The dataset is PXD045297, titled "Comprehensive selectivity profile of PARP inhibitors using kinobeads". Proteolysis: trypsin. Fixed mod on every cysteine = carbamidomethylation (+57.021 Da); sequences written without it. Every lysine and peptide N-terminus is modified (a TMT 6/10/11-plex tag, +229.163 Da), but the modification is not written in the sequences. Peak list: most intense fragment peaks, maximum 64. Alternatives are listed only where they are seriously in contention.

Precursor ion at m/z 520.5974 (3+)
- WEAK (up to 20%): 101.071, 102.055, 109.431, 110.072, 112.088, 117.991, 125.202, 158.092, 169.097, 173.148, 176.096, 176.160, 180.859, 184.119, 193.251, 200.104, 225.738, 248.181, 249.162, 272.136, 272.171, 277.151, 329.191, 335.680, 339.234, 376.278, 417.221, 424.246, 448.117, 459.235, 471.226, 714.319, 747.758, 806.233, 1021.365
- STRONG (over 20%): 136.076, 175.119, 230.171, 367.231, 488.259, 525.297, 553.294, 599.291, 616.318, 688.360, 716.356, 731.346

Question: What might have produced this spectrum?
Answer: HGEYIDQAQNR (near certain)

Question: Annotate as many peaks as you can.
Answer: 136.076 [imm. Y]; 553.294 [b3]; 230.171 [tag ion]; 731.346 [y6]; 716.356 [b4]; 488.259 [y4]; 616.318 [y5]; 367.231 [b1]; 525.297 [a3]; 175.119 [y1]; 688.360 [a4]; 599.291 [y5-NH3]; 417.221 [y3]; 272.136 [y2-NH3]; 101.071 [imm. Q]; 102.055 [imm. E]; 158.092 [y1-NH3]; 110.072 [imm. H]; 339.234 [a1]; 112.088 [imm. R-NH3]; 200.104 [int(QA)]; 714.319 [y6-NH3]; 277.151 [b3++]; 184.119 [b1++]

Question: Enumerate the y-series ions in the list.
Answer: y1, y3, y4, y5 and y6.

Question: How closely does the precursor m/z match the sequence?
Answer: The theoretical m/z is 520.5970, which gives an error of +0.8 ppm.